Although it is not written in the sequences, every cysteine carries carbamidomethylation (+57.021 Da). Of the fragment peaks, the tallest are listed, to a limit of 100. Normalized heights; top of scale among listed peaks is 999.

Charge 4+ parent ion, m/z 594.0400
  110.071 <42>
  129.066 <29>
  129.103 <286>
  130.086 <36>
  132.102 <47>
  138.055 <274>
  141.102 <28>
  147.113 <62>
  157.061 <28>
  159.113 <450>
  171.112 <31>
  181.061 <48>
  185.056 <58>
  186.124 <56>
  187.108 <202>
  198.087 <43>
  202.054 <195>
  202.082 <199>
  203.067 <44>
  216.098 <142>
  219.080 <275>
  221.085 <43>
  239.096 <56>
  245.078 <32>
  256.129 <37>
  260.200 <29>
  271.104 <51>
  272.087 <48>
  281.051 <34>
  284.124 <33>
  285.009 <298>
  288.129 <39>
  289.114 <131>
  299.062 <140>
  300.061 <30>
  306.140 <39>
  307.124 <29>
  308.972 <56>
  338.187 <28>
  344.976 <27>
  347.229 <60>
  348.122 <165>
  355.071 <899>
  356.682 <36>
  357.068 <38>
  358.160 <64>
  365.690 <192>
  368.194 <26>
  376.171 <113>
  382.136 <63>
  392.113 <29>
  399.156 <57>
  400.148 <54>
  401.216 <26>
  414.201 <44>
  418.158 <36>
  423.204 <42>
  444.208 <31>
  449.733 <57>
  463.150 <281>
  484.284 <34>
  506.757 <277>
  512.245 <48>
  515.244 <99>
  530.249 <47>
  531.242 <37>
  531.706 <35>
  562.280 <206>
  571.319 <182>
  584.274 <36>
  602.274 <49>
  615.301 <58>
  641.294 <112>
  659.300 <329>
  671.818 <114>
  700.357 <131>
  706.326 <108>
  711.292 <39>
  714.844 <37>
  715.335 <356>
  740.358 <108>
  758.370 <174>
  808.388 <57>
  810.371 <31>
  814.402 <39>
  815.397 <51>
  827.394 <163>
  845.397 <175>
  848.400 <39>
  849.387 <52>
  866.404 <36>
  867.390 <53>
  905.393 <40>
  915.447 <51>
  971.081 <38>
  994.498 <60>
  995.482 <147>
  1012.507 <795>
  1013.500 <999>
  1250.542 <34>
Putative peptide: AGKEESGVSVSN(deam)SQPTNESHSIK
ID confidence: 0.50
Other possibilities: AGKEESGVSVSNSQ(deam)PTNESHSIK (0.25); AGKEESGVSVSNSQPTNESHSIK selected as M+1 (0.15)
From protein: Equilibrative nucleoside transporter 1 (SLC29A1, Q99808)
Location: 261-283
Species: Homo sapiens
What each peak is, taking the likeliest candidate: {"147.11": "y1", "260.20": "y2", "347.23": "y3", "484.28": "y4", "571.32": "y5", "700.36": "y6", "814.40": "y7", "915.45": "y8", "1012.51": "y9", "506.76": "y9^2", "671.82": "y12^2", "715.34": "y13^2", "808.39": "y15^2", "706.33": "y20^3", "129.07": "b2", "515.24": "b5", "602.27": "b6", "659.30": "b7", "758.37": "b8", "845.40": "b9", "423.20": "b9^2", "129.10": "y1-H2O", "130.09": "y1-NH3", "994.50": "y9-H2O", "995.48": "y9-NH3", "562.28": "y10-NH3^2", "368.19": "b4-H2O", "584.27": "b6-H2O", "641.29": "b7-H2O", "740.36": "b8-H2O", "827.39": "b9-H2O", "414.20": "b9-H2O^2", "1013.50": "b11-H2O", "159.11": "internal VS-CO", "185.06": "internal SN(deam)-H2O", "186.12": "internal GK", "187.11": "internal VS", "198.09": "internal SQ-H2O", "203.07": "internal SN(deam)", "216.10": "internal SQ", "418.16": "internal SN(deam)SQ", "444.21": "internal GKEE", "110.07": "immonium H"}

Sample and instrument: The biological material was derived from Homo sapiens. The digesting enzyme was trypsin. Fragmentation was carried out by HCD.